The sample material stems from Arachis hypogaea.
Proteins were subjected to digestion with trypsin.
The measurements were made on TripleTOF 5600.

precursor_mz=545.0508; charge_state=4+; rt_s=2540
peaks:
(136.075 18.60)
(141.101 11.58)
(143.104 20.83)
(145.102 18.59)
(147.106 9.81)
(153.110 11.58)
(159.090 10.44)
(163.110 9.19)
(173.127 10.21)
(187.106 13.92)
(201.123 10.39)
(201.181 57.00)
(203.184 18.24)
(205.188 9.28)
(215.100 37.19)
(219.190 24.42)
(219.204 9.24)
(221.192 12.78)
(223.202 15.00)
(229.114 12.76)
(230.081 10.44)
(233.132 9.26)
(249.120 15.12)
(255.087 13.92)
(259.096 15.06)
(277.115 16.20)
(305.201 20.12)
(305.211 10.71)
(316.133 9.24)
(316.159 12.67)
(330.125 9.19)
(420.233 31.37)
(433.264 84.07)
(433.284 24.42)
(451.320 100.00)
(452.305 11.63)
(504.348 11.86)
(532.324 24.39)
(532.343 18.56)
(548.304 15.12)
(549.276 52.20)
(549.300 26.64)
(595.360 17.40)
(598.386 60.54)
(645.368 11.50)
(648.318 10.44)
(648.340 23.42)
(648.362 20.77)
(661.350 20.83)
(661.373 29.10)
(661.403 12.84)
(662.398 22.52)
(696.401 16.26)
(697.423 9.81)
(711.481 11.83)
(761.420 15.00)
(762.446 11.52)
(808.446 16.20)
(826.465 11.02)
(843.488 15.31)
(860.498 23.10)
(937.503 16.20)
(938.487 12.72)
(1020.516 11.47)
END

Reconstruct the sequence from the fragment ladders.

The precursor has m/z 545.0508 and charge 4+, which gives a neutral mass of 2176.174 Da.

Here is the y series, read from the C-terminus and starting from water plus a proton (19.018):
y1 451.320: +432.302 = K(+304.21)
y2 598.386: +147.066 = F
y3 711.481: +113.095 = L/I
From the last y ion up to MH+: 1465.70 = an open gap

b series | from N-terminus | start H+ (1.007):
b1 433.264: +432.257 = Q with the terminal +304.21
b2 532.343: +99.079 = V
b3 661.373: +129.030 = E
b4 808.446: +147.073 = F
b5 937.503: +129.057 = E

The complement of y 711.481 lies 529.20 from b 937.503: an open gap

That gives [iTRAQ8plex]-QVEFE[gap 529.20]LFK[iTRAQ8plex]; these steps do not settle the rest. Any L could be I.

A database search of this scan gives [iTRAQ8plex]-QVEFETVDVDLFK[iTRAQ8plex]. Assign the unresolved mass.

TVDVD accounts for the 529.20 gap (calc. 529.238).
Calculated mass 2176.188 Da; observed 2176.174 Da.

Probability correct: 99%
Peak assignments: [(305.211, "tag ion"), (433.264, "b1"), (451.320, "y1"), (504.348, "a2"), (532.343, "b2"), (598.386, "y2"), (661.373, "b3"), (711.481, "y3"), (808.446, "b4"), (937.503, "b5"), (1020.516, "b6-H2O")]